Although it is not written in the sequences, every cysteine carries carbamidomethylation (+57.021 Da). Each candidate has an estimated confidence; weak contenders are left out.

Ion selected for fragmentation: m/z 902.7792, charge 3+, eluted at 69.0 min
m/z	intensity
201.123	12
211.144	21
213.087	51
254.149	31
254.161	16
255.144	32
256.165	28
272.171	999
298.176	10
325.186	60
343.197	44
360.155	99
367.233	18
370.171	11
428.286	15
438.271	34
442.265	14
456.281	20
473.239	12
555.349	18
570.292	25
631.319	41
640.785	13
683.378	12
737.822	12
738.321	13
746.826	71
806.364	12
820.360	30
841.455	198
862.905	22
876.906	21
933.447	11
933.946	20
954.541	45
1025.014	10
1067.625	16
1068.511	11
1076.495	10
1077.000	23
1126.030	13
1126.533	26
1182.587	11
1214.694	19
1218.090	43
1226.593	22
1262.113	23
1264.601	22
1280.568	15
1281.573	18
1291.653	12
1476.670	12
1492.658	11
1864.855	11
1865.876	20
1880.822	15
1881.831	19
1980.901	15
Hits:
1. AIASLVSDEELNPDFILPLPFDPR plus a calcium ion in place of two protons (+37.947 Da), site not determined (prob. 40%)
Identified fragments: int(SL) (201.123), int(LP) (211.144), int(PD) (213.087), y2-H2O (254.161), y2-NH3 (255.144), b3 (256.165), y2 (272.171), b4-H2O (325.186), b4 (343.197), int(PDF) (360.155), y3-NH3 (370.171), a5 (428.286), b5-H2O (438.271), b5 (456.281), int(PDFI) (473.239), b6 (555.349), int(PLPFD) (570.292), y5 (631.319), int(PDFILP) (683.378), y7 (841.455), y8 (954.541), y9 (1067.625), y18++ (1076.495), y18++ isotope (1077.000), y19++ (1126.030), y19++ isotope (1126.533), y10 (1214.694), b12 (1280.568), b12 isotope (1281.573), b14 (1492.658), b17 (1865.876)

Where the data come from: Experimental condition: organism: SEM1b microbial consortium (Ruminiclostridium thermocellum, Coprothermobacter proteolyticus, Methanothermobacter thermautotrophicus and others); material: cells from culture; medium: spruce cellulose medium; time: 13 h. The digesting enzyme was trypsin. Measured on Q Exactive (HCD).